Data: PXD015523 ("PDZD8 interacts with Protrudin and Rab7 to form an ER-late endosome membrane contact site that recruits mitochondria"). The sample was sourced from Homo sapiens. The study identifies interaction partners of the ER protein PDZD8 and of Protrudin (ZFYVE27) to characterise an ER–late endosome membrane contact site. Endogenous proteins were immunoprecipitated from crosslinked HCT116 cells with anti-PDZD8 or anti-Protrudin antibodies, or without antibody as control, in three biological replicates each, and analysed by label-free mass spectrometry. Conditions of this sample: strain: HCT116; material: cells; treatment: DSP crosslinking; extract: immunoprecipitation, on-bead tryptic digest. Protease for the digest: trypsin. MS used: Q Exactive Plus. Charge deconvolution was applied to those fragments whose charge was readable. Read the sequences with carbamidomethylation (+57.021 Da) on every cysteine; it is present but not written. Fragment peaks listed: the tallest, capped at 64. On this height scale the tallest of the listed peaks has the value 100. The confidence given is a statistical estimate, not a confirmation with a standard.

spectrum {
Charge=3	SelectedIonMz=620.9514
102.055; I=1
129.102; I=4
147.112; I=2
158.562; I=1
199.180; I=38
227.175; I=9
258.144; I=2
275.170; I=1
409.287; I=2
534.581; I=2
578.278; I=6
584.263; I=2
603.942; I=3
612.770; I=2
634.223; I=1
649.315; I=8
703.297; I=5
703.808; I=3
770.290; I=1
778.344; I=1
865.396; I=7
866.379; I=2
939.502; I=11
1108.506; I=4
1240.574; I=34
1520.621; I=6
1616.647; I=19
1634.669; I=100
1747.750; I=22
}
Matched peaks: {"1634.669": "y15", "199.180": "a2", "1747.750": "y16", "1616.647": "y15-H2O", "227.175": "b2", "649.315": "y6", "865.396": "y8", "578.278": "y5", "1520.621": "y14", "703.297": "y13(2+)", "129.102": "y1-H2O", "1108.506": "y11", "258.144": "y2-NH3", "147.112": "y1", "275.170": "y2", "102.055": "imm E", "778.344": "y7"}
Putative peptide: LINDCHGSVSEASSEQK
Conf.: secure, 99%
Competing matches: none close
Mods: only the fixed ones | Chemical formula: C74H121N23O31S | Share of listed intensity explained: 79% | Bond coverage: 11 of 16 | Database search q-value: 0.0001 | From protein: Lipopolysaccharide-responsive and beige-like anchor protein (LRBA, P50851) | Measured neutral mass: 1859.832 Da